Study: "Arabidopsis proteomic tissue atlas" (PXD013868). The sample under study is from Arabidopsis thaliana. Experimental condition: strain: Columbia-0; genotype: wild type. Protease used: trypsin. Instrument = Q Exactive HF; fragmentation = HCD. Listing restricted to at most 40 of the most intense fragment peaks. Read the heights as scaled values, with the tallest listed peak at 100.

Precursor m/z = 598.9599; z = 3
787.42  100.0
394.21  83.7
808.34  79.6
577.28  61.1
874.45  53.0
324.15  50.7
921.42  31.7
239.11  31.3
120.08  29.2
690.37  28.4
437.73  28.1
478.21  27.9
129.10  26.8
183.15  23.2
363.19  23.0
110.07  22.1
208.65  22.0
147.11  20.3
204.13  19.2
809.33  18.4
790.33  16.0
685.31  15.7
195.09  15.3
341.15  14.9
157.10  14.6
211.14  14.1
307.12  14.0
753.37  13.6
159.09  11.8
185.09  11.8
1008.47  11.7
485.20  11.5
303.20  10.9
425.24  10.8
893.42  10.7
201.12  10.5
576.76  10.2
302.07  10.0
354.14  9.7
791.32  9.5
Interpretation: WHPAGDSGISPIVDSEK [99%]
Mods: none
Elemental formula: C79H119N21O27
Precursor error: -0.3 ppm
Intensity explained: 77%
Measured neutral mass: 1793.858 Da
Order taken from the database: W1-H2, P3-G8, S15-E16
Fragment assignments: y7 at 787.42, y7 2+ at 394.21, b8 at 808.34, y5 at 577.28, y8 at 874.45, b2 at 324.15, b9 at 921.42, y6 at 690.37, y8 2+ at 437.73, y4 at 478.21, y1-H2O at 129.10, int. PI-CO at 183.15, y3 at 363.19, H immonium at 110.07, y1 at 147.11, b8-H2O at 790.33, int. PAGD at 341.15, int. SP-CO at 157.10, int. PI at 211.14, W immonium at 159.09, int. SP at 185.09, int. PAGDSG at 485.20, int. PIVD at 425.24, a9 at 893.42, int. IS at 201.12